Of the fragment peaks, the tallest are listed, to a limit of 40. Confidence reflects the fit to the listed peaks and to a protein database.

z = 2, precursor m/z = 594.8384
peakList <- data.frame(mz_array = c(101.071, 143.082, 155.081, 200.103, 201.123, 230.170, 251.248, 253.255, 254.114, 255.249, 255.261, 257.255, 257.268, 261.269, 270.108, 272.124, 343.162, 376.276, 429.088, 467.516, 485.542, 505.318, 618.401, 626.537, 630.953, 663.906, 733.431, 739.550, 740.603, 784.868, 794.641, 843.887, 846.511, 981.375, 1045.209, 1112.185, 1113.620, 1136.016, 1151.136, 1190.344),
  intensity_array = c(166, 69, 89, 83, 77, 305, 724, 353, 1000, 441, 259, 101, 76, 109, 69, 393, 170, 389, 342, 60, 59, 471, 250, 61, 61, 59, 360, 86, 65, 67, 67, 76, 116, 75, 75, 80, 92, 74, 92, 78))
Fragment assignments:
101.071 Imm-Q
200.103 int QA
230.170 cleaved tag
254.114 b2-H2O
272.124 b2
343.162 b3
376.276 y1
505.318 y2
618.401 y3
733.431 y4
846.511 y5
Rank 1: [Acetyl]-TQALDIEK[TMT6plex]
Chance of being right: 99%
Precursor error: +1.8 ppm
Share of listed intensity explained: 48%
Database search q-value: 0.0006
From protein: Protein-glutamine gamma-glutamyltransferase 2 (A0A3Q2DI56)
Taxon: Cyprinodon variegatus
Precursor neutral mass: 1187.662 Da

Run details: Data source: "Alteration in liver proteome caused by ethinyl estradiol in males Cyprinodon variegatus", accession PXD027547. Sample organism: Cyprinodon variegatus. Sample conditions: run type: fraction series; material: liver; sex: male; TMT mix: 5 ethinyl estradiol 100 ng/L pools and 5 solvent control (DMSO) pools; time: 7 days exposure. The peptides come from proteins digested with trypsin. Source instrument: LTQ Orbitrap Elite.